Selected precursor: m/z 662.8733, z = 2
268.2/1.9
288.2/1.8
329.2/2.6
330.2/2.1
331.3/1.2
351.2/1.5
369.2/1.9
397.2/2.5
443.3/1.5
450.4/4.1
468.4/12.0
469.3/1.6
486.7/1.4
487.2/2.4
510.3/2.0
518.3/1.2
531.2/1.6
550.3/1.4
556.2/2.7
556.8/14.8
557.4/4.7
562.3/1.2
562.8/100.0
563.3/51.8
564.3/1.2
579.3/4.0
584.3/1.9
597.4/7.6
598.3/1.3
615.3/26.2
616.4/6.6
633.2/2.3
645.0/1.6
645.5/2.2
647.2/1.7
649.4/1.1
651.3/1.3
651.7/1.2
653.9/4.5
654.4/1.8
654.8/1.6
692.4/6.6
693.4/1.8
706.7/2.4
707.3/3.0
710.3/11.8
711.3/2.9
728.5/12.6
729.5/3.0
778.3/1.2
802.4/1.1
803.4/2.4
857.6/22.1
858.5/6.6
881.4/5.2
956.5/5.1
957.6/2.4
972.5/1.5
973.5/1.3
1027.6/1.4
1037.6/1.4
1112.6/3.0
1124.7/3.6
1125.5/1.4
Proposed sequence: SLPAVEIPTELR
Assignment confidence: 99%
Modifications: none
Elemental formula: C59H101N15O19
Calculated mass: 1323.7398 Da
Bonds covered: 5 of 11
Protein match: Uncharacterized protein (AB1Y20_009764, A0AB34K6U8)
Specificity: one end was not made by the enzyme
Ion assignments: 615.3 (y5) | 728.5 (y6) | 857.6 (y7) | 956.5 (y8) | 1124.7 (y10) | 562.8 (y10^2+) | 468.4 (b5) | 710.3 (b7) | 450.4 (b5-H2O) | 579.3 (b6-H2O) | 692.4 (b7-H2O) | 653.9 (precursor-H2O^2+) | 469.3 (b5 iso1) | 616.4 (y5 iso1) | 693.4 (b7-H2O iso1) | 729.5 (y6 iso1) | 858.5 (y7 iso1) | 957.6 (y8 iso1) | 1125.5 (y10 iso1)

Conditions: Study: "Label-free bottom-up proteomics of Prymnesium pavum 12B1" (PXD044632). Sample source (organism): Prymnesium parvum. Recorded for this sample: strain: 12B1; material: lyophilized cell pellet; extract: tryptic peptides (urea/SDS lysate). Proteolysis: trypsin. MS instrument: Orbitrap Fusion | fragmentation: CID. Fragment m/z values are accurate only to about 0.5.